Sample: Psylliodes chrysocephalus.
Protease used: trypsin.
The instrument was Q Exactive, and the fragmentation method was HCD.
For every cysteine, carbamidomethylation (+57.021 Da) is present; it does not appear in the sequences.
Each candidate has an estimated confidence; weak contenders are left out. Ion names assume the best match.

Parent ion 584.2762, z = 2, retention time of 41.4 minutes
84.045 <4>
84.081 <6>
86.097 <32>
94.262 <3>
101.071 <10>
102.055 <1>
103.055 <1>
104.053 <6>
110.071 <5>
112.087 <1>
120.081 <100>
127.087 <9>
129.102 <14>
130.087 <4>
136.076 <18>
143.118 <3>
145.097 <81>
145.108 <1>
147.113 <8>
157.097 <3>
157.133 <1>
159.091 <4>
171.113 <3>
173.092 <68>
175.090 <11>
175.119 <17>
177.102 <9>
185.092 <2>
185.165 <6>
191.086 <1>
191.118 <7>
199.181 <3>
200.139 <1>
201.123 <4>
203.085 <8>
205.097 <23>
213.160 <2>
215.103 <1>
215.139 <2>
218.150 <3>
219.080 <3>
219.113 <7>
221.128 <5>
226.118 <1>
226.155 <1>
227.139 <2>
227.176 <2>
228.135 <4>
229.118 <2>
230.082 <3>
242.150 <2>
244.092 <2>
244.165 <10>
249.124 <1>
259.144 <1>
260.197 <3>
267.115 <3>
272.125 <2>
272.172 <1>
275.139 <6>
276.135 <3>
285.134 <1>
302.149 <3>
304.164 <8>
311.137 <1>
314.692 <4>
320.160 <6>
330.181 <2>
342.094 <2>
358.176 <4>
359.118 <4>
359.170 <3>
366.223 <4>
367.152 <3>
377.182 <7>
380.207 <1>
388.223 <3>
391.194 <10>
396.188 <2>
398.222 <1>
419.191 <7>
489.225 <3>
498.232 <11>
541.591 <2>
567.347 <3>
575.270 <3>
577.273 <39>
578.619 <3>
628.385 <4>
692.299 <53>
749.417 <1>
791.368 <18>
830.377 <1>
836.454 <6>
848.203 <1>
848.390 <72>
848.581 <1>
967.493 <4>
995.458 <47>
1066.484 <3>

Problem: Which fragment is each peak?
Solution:
ion	m/z
imm F	120.081
a2	145.097
y7	848.390
b2	173.092
y5	692.299
y8	995.458
y4	577.273
internal FG	205.097
y6	791.368
y1	175.119
internal GV-CO	129.102
y8²⁺	498.232
y3	391.194
internal FG-CO	177.102
y2	304.164
internal FGVD	419.191
internal AF	219.113
b4	377.182
internal AF-CO	191.118
b3	320.160
imm W	159.091
imm E-H2O	84.045
b4-H2O	359.170
precursor-H2O²⁺	575.270
internal GV	157.097
internal AFG	276.135
b3-H2O	302.149
y8-H2O²⁺	489.225
y6²⁺	396.188
internal GVD	272.125
imm E	102.055
imm R-NH3	112.087
y7-H2O	830.377
internal VD	215.103

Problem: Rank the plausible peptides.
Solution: TAFGVDWSER (almost certain)

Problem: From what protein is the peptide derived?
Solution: Uncharacterized protein (PSYICH_LOCUS5004, A0A9P0CNE0), residues 764 to 773.

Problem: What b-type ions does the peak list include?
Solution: b2, b3 and b4.

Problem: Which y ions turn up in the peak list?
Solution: y1, y2, y3, y4, y5, y6, y7 and y8.

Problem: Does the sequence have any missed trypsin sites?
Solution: No site was missed.